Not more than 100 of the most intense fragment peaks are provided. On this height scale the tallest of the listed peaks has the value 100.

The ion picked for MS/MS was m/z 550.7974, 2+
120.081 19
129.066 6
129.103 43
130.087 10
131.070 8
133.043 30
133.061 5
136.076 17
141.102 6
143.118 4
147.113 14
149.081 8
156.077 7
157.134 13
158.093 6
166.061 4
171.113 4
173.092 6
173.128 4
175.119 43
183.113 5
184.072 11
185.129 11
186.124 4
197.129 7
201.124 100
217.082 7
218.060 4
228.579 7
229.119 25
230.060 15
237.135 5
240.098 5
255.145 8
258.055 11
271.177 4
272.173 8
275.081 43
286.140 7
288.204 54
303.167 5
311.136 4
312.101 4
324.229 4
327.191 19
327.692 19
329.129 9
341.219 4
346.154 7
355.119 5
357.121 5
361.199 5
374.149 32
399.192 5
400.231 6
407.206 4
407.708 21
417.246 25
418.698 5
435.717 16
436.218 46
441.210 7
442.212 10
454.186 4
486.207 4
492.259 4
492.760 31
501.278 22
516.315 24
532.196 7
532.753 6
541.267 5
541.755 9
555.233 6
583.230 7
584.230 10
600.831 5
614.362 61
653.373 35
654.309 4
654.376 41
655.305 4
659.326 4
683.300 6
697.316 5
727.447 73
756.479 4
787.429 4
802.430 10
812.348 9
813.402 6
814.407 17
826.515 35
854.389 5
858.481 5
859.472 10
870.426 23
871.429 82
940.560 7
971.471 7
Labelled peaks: 175.119 -> y1 +R | 272.173 -> y2 +P | 400.231 -> y3 +Q | 501.278 -> y4 +T | 614.362 -> y5 +I | 727.447 -> y6 +I | 826.515 -> y7 +V | 940.560 -> y8 +N | 275.081 -> b2 +C[+57.0215]N | 374.149 -> b3 +V | 158.093 -> y1-NH3 | 255.145 -> y2-NH3 | 258.055 -> b2-NH3 | 357.121 -> b3-NH3 | 133.043 -> a1 | 346.154 -> a3
Possible identities: {"C[+57.0215]NVIITQPR": 0.99}
Modified residues: carbamidomethylation on C1; Molecular formula: C46H81N15O14S; Monoisotopic mass: 1099.5808 Da; Explained intensity: 27%; Protein match: ATP-dependent RNA helicase DHX30 (DHX30, Q7L2E3); Observed mass: 1099.580 Da; Order not fixed by the main ion series: none
Looks chimeric with: DLGC[+57.0215]HVELR (2+), giving 229.119 -> b2 | 286.140 -> b3 | 288.204 -> y2 | 417.246 -> y3 | 516.315 -> y4 | 583.230 -> b5 | 653.373 -> y5 | 813.402 -> y6 | 870.426 -> y7

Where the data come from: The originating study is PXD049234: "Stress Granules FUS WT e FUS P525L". Sample: Homo sapiens. The sample: material: stress granule immunoprecipitate; genotype: FUS wild type; treatment: anti-GFP pull-down (GFP-G3BP1); stress: sodium arsenite 0.5 mM. Digestion of the proteins employed trypsin. The peptide ions were fragmented by HCD; the mass spectrometer was Orbitrap Exploris 480.